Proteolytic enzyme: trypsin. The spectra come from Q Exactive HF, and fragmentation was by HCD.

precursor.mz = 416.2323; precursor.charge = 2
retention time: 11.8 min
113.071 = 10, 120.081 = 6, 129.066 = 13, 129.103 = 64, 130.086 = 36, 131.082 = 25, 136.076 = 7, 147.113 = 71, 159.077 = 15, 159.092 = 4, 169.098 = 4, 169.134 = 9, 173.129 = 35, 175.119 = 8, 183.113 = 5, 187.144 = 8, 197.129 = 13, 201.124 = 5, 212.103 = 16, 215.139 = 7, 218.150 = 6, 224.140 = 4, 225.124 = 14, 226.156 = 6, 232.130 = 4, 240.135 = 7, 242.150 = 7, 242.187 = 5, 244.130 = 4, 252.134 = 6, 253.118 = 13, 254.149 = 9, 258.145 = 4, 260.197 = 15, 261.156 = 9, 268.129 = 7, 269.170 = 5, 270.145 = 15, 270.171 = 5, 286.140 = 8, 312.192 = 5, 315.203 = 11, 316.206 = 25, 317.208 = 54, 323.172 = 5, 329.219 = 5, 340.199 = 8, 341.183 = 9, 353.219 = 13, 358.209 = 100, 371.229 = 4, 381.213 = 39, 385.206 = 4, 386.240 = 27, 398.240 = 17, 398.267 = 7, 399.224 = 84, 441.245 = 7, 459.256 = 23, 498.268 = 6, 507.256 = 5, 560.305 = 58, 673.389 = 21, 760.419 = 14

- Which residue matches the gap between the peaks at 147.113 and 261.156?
  Observed 114.043, residue mass 114.043, matched to asparagine (N).

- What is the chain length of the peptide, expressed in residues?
  It contains 8 residues.

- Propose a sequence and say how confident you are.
  * ASITTPNK	99%

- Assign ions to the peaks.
  y_1-H2O = 129.103; y_1-NH3 = 130.086; a_2 = 131.082; y_1 = 147.113; b_2 = 159.077; y_2-NH3 = 244.130; b_3-H2O = 254.149; y_2 = 261.156; y_3-H2O = 340.199; y_3-NH3 = 341.183; y_3 = 358.209; y_4-H2O = 441.245; y_4 = 459.256; y_5 = 560.305; y_6 = 673.389; y_7 = 760.419

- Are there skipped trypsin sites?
  No site was missed.

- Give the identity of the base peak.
  The ion y_3 accounts for m/z 358.209: the last 3 residues (PNK), charge 1+.

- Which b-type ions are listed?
  b2.